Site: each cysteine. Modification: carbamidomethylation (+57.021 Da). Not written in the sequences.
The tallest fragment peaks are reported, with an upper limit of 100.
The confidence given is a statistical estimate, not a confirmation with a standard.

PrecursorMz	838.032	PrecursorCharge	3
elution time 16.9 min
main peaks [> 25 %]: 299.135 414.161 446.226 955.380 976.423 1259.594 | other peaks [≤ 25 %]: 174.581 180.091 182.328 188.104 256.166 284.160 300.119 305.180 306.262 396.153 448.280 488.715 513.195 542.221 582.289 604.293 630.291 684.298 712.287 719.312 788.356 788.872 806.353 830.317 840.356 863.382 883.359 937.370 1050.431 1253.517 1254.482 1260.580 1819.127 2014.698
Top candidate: GGP[+15.9949]GEP[+15.9949]GQDGAP[+15.9949]GQP[+15.9949]GLP[+15.9949]GSDGTP[+15.9949]GEK, 35%
Neutral mass: 2511.074 Da
Identified fragments: 284.160 P[+15.9949]GL internal | 299.135 P[+15.9949]GQ internal | 300.119 P[+15.9949]GE internal | 396.153 b5-H2O | 414.161 b5 | 446.226 y4 | 488.715 y10²⁺ | 542.221 P[+15.9949]GQDGA internal | 582.289 P[+15.9949]GQP[+15.9949]GL internal | 604.293 y6 | 630.291 y13²⁺ | 684.298 a8 | 712.287 b8 | 719.312 y7 | 788.356 y8-H2O | 806.353 y8 | 863.382 y9 | 937.370 b11-H2O | 955.380 b11 | 976.423 y10 | 1253.517 b14 | 1259.594 y13

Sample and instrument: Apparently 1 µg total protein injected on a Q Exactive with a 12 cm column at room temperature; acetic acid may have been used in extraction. enzyme=trypsin. How were the ions fragmented? By HCD.